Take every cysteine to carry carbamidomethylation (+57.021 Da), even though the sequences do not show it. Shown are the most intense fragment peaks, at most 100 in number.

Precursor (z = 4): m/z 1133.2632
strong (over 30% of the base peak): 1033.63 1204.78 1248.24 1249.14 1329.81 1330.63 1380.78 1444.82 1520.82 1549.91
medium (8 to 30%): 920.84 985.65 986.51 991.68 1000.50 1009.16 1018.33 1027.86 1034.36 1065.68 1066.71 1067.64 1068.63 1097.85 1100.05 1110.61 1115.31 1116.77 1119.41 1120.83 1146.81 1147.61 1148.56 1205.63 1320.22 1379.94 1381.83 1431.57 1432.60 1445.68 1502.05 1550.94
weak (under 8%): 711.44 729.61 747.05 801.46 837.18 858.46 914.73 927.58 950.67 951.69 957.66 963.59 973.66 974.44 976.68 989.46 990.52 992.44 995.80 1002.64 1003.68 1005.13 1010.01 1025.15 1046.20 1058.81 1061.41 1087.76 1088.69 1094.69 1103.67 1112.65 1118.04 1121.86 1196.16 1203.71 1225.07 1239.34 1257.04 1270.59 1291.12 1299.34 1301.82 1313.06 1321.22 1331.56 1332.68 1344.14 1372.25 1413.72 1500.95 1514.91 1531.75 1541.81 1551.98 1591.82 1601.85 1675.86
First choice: AKNWASSLDELDTPIETYSDYCPTVAAGTDKHEYTSYSSR picked at isotope +1
How sure: fair
Close rivals: AKN[Deamidated]WASSLDELDTPIETYSDYCPTVAAGTDKHEYTSYSSR, speculative
Either deamidation, or the instrument picked a heavier isotope.
Measured neutral mass: 4529.024 Da (M+1 peak)
Peak identities for the first candidate:
1248.24  y22^2
1033.63  y27^3
1204.78  y21^2
1329.81  y23^2
1444.82  y25^2
1549.91  y27^2
1065.68  y19^2
985.65  y18^2
1119.41  b20^2
1379.94  b24^2 or y24^2
1431.57  b13
1432.60  b13 13C
1320.22  b23-H2O^2 or y35^3
1018.33  b18^2
1601.85  y14
974.44  y8-H2O
858.46  b8

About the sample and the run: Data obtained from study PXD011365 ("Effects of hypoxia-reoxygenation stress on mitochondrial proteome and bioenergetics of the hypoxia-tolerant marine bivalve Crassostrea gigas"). This one is from Magallana gigas. Recorded for this sample: material: gill mitochondria; extract: phosphoprotein-enriched mitochondrial proteins. Enzyme: trypsin. Fragmentation used: CID. Low-resolution MS/MS; allow 0.5 m/z on fragment masses.